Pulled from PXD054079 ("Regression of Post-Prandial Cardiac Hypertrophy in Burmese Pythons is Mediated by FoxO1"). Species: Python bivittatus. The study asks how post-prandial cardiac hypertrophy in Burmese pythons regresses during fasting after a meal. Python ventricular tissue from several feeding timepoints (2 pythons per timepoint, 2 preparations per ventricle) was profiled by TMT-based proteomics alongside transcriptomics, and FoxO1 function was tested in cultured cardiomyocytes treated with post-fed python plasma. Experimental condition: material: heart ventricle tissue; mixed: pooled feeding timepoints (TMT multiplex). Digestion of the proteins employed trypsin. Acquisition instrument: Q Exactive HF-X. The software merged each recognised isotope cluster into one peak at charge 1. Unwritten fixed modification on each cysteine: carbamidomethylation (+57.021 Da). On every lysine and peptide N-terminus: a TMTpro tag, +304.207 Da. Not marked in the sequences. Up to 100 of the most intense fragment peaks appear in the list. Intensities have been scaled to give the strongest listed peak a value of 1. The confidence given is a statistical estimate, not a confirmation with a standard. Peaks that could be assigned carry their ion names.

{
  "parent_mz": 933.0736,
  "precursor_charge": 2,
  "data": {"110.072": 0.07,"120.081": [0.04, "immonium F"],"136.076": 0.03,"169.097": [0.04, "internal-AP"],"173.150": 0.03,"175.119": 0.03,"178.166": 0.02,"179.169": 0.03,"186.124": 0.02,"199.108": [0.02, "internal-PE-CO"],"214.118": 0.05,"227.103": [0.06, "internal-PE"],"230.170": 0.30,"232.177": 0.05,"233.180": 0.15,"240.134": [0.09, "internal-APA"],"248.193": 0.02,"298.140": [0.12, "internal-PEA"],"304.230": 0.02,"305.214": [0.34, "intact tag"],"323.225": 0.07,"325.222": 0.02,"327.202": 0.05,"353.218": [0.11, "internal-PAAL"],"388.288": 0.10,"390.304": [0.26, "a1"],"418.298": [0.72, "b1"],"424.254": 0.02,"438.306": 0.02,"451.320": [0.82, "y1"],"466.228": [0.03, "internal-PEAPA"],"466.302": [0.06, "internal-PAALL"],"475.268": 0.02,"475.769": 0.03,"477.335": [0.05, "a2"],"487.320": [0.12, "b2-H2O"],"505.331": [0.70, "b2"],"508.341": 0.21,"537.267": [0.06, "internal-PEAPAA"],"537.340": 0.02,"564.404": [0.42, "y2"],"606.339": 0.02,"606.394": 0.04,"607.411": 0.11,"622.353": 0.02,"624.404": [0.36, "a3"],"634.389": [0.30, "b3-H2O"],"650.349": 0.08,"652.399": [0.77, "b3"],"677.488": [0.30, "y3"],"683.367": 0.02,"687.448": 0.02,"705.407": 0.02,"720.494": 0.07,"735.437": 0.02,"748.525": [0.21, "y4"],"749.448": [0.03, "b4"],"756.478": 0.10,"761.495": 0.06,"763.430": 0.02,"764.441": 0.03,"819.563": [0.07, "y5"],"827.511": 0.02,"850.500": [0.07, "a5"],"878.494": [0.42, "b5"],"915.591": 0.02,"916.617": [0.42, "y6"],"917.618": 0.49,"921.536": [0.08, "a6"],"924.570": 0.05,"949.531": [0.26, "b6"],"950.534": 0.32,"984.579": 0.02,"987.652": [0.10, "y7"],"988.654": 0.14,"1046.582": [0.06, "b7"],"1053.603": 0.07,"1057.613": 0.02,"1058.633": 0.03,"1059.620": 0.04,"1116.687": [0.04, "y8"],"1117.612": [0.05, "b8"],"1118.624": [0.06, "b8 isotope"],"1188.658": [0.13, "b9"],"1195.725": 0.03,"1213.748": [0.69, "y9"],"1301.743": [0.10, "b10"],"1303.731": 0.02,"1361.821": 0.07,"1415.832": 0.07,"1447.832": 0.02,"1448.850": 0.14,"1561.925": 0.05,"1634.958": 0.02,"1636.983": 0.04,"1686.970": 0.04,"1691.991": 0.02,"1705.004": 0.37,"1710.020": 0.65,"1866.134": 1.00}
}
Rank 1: LSFPEAPAALLK (secure, 99%)
Modified residues: only the fixed ones
Intensity explained: 60%
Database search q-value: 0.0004
Protein match: Bcl-2-like protein 13 (BCL2L13, A0A9F2WJW5)
Location: 292-303
Taxon: Python bivittatus